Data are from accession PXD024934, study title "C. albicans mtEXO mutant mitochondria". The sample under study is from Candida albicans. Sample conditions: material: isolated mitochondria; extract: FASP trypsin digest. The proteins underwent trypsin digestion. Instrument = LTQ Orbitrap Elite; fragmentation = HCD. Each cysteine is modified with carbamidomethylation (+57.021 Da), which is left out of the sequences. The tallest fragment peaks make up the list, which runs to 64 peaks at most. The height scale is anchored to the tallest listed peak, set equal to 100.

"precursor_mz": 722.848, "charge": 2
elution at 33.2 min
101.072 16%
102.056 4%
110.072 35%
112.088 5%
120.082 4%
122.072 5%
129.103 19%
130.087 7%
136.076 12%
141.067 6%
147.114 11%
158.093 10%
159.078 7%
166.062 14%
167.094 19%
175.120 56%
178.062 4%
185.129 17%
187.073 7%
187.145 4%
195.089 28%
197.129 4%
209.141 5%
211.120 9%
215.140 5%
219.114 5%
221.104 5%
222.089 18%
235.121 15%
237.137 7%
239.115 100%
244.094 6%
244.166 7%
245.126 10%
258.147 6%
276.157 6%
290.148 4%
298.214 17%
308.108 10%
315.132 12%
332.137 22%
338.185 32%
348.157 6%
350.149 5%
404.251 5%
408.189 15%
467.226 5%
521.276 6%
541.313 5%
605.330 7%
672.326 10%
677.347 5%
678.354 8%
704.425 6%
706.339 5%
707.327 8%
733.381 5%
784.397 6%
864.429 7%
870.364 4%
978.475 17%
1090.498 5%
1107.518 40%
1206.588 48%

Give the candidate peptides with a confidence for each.
THVENMQTTIDR [0.99]

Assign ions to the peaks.
y1 = 175.12, y2 = 290.15, y5 = 605.33, y7 = 864.43, y8 = 978.48, y9 = 1107.52, y10 = 1206.59, y11^2+ = 672.33, b2 = 239.12, b3 = 338.19, b4 = 467.23, y1-17 = 158.09, y9-17 = 1090.50, b2-18 = 221.10, a2 = 211.12, internal-TI-28 = 187.15, internal-TI-18 = 197.13, internal-HV-28 = 209.14, internal-TI = 215.14, internal-HV = 237.14, internal-EN = 244.09, Imm-Q = 101.07, Imm-E = 102.06, Imm-H = 110.07, Imm-R-17 = 112.09

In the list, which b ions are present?
b2, b3 and b4.